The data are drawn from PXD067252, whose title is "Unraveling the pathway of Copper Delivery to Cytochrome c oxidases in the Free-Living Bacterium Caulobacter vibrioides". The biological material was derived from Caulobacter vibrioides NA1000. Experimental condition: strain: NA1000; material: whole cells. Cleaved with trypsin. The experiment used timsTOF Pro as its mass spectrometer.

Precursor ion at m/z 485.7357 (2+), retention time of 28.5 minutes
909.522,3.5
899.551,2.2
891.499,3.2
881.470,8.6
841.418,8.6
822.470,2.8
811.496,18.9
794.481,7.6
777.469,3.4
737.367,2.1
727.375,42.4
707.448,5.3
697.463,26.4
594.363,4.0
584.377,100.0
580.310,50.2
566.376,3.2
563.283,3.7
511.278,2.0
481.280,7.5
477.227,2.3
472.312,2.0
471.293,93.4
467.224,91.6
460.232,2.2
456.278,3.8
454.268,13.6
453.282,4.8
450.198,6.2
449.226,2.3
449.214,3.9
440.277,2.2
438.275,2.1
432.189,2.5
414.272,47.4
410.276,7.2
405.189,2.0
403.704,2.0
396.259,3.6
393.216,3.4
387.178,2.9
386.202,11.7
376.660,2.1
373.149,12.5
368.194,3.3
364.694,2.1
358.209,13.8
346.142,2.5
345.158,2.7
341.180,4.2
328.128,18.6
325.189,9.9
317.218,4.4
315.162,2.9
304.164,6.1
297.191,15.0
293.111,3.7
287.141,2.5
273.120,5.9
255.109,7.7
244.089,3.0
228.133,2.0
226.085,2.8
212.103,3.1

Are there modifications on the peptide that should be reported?
Negative.

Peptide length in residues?
Peptide length = 7 residues.

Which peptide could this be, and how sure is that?
ENFLYER
Posterior probability: 0.99

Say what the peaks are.
304.16 y2
467.22 y3
580.31 y4
727.38 y5
841.42 y6
244.09 b2
449.21 y3-H2O
450.20 y3-NH3
563.28 y4-NH3
226.09 b2-H2O
373.15 b3-H2O
477.23 precursor-NH3^2+
Further peaks fit a co-eluting peptide: ASNIIGPGLK (2+, m/z 485.29): b3 273.12, y3 317.22, b4 386.20, y4 414.27, y5 471.29, y6 584.38, y7 697.46